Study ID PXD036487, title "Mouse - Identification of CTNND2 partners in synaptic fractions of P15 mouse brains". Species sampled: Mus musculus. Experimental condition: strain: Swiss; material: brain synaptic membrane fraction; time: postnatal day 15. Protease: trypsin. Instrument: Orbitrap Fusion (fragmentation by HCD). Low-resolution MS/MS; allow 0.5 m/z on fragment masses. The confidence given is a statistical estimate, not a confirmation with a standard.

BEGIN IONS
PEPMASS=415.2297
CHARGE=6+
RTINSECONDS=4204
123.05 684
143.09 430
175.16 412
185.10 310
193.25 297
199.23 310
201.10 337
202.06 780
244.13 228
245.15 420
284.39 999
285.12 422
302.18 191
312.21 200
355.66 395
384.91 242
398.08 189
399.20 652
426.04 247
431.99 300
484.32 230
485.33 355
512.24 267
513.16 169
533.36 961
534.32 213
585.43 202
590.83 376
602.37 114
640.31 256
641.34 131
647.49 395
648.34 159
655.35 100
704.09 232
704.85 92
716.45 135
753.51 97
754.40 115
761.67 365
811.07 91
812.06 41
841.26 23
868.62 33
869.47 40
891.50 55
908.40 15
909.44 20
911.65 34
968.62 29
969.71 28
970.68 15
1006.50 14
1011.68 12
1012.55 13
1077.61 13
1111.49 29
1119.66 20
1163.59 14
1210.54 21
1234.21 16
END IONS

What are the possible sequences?
  RQGGIQLLVDLLDHRMTEVHR - very high, 99%

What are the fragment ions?
m/z 143.09: b2(2+)
m/z 175.16: y1
m/z 285.12: b2
m/z 312.21: y2
m/z 399.20: b4
m/z 431.99: y10(3+)
m/z 484.32: a5
m/z 512.24: b5
m/z 533.36: y8(2+)
m/z 590.83: y9(2+)
m/z 640.31: b6
m/z 641.34: y5
m/z 647.49: y10(2+)
m/z 704.09: y11(2+)
m/z 753.51: b7
m/z 754.40: y6-H2O
m/z 761.67: y12(2+)
m/z 811.07: y13(2+)